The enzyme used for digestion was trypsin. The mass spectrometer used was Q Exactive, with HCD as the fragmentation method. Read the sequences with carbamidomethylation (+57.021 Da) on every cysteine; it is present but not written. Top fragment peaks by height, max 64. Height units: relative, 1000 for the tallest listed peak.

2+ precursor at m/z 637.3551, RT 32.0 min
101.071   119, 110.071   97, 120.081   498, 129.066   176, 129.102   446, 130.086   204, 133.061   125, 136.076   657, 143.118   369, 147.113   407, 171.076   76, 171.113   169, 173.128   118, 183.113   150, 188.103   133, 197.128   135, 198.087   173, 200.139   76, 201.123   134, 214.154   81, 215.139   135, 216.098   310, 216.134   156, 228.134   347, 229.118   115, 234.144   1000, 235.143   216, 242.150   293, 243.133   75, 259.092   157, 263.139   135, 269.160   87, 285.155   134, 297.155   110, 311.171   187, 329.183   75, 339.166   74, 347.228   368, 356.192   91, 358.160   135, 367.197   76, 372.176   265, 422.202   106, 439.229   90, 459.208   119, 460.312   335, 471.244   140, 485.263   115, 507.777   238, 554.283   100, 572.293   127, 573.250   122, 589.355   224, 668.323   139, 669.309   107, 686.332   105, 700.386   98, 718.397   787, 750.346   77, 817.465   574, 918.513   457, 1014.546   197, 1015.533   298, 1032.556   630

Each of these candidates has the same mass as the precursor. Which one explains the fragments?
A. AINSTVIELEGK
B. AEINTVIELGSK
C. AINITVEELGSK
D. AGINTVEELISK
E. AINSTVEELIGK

AGINTVEELISK, listed as D.

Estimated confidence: high
What each peak is:
m/z 234.144: y2
m/z 718.397: y6
m/z 1032.556: y9
m/z 817.465: y7
m/z 918.513: y8
m/z 129.102: y1-H2O
m/z 147.113: y1
m/z 143.118: GI-CO internal
m/z 347.228: y3
m/z 228.134: IN internal
m/z 460.312: y4
m/z 216.098: NT internal
m/z 1015.533: y9-NH3
m/z 242.150: b3
m/z 372.176: EEL internal
m/z 507.777: y9-H2O++
m/z 589.355: y5
m/z 130.086: y1-NH3
m/z 1014.546: y9-H2O
m/z 311.171: INT-H2O internal
m/z 129.066: b2
m/z 198.087: NT-H2O internal
m/z 171.113: GI internal
m/z 259.092: EE internal
m/z 216.134: y2-H2O
m/z 183.113: TV-H2O internal
m/z 471.244: VEEL internal
m/z 668.323: b7-NH3
m/z 215.139: EL-CO internal
m/z 358.160: VEE internal
m/z 201.123: TV internal
m/z 285.155: GIN internal
m/z 188.103: NT-CO internal
m/z 459.208: TVEE internal
m/z 101.071: a2
m/z 173.128: TV-CO internal
m/z 485.263: EELI internal
m/z 229.118: VE internal
m/z 700.386: y6-H2O
m/z 356.192: b4
m/z 439.229: b5-H2O
m/z 214.154: a3
m/z 200.139: IN-CO internal
m/z 243.133: EL internal
m/z 329.183: INT internal
m/z 339.166: b4-NH3